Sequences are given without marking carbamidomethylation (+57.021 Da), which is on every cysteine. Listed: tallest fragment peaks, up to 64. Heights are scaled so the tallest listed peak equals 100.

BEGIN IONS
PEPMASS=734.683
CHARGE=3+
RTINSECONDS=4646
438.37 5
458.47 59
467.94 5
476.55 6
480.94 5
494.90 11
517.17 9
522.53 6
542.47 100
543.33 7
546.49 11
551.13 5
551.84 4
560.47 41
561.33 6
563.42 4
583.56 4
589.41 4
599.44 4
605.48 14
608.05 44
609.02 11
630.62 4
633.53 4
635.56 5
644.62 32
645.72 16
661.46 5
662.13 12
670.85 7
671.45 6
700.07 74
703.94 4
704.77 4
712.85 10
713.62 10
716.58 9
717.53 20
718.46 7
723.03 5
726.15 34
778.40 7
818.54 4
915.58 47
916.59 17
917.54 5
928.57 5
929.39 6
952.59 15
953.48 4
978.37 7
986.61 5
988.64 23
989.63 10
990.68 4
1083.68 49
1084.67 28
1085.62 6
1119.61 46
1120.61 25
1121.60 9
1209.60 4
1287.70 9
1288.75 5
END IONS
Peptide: CSVCKE[+14.0157]PIMPAPGQEETVR (confidence 0.70) or CSVCK[+14.0157]EPIMPAPGQEETVR (confidence 0.20)
Species: Homo sapiens | Precursor neutral mass: 2201.027 Da
Peak assignments, taking the likeliest candidate:
- 438.37: b7²⁺
- 458.47: y8²⁺
- 494.90: b8²⁺
- 542.47: y10²⁺
- 560.47: b9²⁺
- 608.05: y11²⁺
- 633.53: y5
- 644.62: b11²⁺
- 778.40: b6
- 818.54: y7
- 915.58: y8
- 916.59: y8 iso1
- 928.57: y16²⁺
- 978.37: y17²⁺
- 986.61: y9
- 988.64: b8
- 989.63: b8 iso1
- 1083.68: y10
- 1084.67: y10 iso1
- 1119.61: b9
- 1120.61: b9 iso1
- 1287.70: b11
- 1288.75: b11 iso1

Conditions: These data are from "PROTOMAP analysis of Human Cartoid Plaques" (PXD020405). organism=Homo sapiens. Experimental condition: material: carotid atherosclerotic plaque tissue; clinical group: carotid atherosclerosis; method: SDS-PAGE in-gel tryptic digest, label-free LC-MS/MS; fraction: gel band 7. The peptides result from digestion with trypsin. Which fragmentation method? CID. Expect fragment mass errors of up to 0.5 m/z.